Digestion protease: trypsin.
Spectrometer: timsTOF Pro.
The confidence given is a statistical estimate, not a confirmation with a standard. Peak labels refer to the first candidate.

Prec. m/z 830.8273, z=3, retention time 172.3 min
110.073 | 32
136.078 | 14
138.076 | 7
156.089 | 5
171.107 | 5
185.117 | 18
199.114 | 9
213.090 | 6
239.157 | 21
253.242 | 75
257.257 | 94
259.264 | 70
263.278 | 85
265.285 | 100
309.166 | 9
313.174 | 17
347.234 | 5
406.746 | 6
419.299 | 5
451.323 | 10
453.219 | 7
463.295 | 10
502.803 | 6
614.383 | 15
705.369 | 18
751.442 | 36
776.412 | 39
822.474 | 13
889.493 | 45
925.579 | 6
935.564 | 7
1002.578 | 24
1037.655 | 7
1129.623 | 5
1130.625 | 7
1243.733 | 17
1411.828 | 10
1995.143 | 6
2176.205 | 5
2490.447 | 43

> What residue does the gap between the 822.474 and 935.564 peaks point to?
With a residue mass of 113.084, leucine or isoleucine (L/I) matches the gap of 113.090.

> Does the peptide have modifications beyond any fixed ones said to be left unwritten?
Yes; a TMTpro tag on the N-terminus and a TMTpro tag on K17.

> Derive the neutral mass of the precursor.
Neutral mass = 3 × (m/z − 1.00728) = 2489.460 Da.

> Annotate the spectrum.
b6 = 889.493 | p = 2490.447 | b5 = 776.412 | y3 = 751.442 | imm. H = 110.073 | b7 = 1002.578 | b4 = 705.369 | b9 = 1243.733 | y2 = 614.383 | imm. Y = 136.078 | y4 = 822.474 | y1 = 451.323 | y5 = 935.564 | b8 = 1130.625

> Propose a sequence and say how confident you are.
{"(+304.21)-TSPDALIQLALQLAHYK(+304.21)": 0.99}